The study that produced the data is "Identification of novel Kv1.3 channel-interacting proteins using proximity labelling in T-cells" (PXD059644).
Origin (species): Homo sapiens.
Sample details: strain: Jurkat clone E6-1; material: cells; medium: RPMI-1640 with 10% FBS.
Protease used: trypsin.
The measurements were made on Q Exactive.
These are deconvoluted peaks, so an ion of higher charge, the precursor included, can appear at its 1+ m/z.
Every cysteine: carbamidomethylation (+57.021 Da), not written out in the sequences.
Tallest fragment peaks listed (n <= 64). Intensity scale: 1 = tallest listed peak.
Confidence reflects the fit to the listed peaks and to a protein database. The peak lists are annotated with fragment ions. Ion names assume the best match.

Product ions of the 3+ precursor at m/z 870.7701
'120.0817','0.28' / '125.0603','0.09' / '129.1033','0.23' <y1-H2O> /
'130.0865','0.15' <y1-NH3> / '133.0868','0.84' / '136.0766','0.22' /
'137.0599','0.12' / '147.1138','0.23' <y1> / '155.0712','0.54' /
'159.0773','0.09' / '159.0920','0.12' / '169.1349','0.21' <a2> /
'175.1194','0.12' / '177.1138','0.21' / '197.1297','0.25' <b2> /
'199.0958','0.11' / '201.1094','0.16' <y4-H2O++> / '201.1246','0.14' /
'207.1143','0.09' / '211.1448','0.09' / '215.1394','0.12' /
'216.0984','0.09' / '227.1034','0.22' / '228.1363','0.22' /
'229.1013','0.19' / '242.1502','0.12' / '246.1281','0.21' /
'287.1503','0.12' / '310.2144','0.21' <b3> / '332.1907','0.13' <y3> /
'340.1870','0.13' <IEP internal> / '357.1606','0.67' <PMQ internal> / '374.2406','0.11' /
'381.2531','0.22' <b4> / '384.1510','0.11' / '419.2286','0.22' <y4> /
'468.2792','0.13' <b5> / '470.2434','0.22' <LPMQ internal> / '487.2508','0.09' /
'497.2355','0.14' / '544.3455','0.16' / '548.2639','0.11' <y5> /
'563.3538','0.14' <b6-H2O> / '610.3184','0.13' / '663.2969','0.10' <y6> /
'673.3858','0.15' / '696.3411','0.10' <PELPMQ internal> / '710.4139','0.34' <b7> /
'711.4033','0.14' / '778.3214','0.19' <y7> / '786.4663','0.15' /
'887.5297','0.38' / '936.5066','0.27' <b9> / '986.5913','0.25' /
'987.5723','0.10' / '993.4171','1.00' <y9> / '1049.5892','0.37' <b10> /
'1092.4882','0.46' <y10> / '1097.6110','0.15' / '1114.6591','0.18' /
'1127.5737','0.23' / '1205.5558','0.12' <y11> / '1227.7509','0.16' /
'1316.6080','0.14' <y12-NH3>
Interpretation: PVLASIEPELPMQLVSQDDESGQK
Chance of being right: 99%
Lower-ranked matches: none
Chemical formula: C112H184N28O41S | Explained intensity: 48% | Bond coverage: 16 of 23 | Source protein: Nuclear pore membrane glycoprotein 210 (NUP210, Q8TEM1) | Location: 814-837 | Protein's organism: Homo sapiens | Observed mass: 2609.288 Da | Order not fixed by the main ion series: P1-V2, I6-E7, P8-E9, P11-Q13, S16-Q17, G22-Q23